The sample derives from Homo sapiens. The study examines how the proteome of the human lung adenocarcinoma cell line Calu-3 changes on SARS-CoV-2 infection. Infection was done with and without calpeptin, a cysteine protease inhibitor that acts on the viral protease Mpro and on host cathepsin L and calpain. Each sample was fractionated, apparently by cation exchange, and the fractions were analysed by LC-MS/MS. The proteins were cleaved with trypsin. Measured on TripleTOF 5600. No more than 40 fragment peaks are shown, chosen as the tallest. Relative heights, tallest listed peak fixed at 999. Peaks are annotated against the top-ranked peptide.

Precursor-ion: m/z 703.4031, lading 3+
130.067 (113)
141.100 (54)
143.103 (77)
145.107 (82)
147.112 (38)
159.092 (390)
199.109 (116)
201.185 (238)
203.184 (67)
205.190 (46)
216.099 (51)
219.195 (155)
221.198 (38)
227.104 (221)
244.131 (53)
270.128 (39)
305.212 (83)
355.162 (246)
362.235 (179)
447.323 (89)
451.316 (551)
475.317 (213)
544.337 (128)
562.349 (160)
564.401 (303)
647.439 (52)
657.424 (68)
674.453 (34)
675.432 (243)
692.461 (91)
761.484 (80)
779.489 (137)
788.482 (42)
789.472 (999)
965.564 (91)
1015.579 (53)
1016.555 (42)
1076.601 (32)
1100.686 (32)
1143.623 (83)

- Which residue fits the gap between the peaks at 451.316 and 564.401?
  Gap 113.085: leucine or isoleucine (L/I), residue mass 113.084.

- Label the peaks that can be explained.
  451.316 is y1; 564.401 is y2; 692.461 is y3; 779.489 is y4; 965.564 is y5; 362.235 is b1; 475.317 is b2; 562.349 is b3; 675.432 is b4; 789.472 is b5; 1015.579 is b7; 1143.623 is b8; 674.453 is y3-H2O; 761.484 is y4-H2O; 1076.601 is y6-NH3; 544.337 is b3-H2O; 657.424 is b4-H2O; 447.323 is a2; 647.439 is a4; 199.109 is int(PE-CO); 216.099 is int(SQ); 227.104 is int(PE); 355.162 is int(PEQ); 159.092 is immonium W; 305.212 is tag ion

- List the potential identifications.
  [+304.2054]-GISLNPEQWSQLK[+304.2054]
Est. probability: 99%

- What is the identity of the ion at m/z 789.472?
  The m/z 789.472 peak is b5, meaning the first 5 residues (GISLN), charge 1+.